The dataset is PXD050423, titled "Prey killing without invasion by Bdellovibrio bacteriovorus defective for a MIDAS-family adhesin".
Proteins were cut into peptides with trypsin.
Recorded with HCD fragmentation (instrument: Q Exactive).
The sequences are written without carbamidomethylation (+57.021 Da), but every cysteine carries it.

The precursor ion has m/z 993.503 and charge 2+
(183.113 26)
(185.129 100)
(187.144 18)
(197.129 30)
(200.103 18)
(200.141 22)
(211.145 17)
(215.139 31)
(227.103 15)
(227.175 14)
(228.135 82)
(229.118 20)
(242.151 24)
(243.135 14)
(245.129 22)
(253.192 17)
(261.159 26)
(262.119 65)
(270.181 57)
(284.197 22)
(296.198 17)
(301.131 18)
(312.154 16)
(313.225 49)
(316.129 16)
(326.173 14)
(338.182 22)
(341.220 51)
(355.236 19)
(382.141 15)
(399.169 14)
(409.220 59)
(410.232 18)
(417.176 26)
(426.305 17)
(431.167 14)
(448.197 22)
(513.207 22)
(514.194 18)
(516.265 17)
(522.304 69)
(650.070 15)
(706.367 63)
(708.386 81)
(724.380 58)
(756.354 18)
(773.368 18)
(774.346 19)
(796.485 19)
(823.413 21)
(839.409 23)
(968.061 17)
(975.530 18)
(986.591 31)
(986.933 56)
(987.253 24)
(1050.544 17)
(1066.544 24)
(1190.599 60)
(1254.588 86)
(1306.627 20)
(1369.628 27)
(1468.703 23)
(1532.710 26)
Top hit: LAVGLYDGM[Oxidation]NLDWLAYR - high
Modifications: oxidation on M9 | Chemical formula: C91H136N22O26S | Calculated monoisotopic mass: 1984.9717 Da | Explained intensity: 41% | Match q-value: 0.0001
Identified fragments:
338.18 → y2
409.22 → y3
522.30 → y4
708.39 → y5
823.41 → y6
1050.54 → y8
1254.59 → y10
1369.63 → y11
185.13 → b2
284.20 → b3
341.22 → b4
1190.60 → y10-CH4SO
313.23 → a4
228.14 → AVG internal
270.18 → VGL internal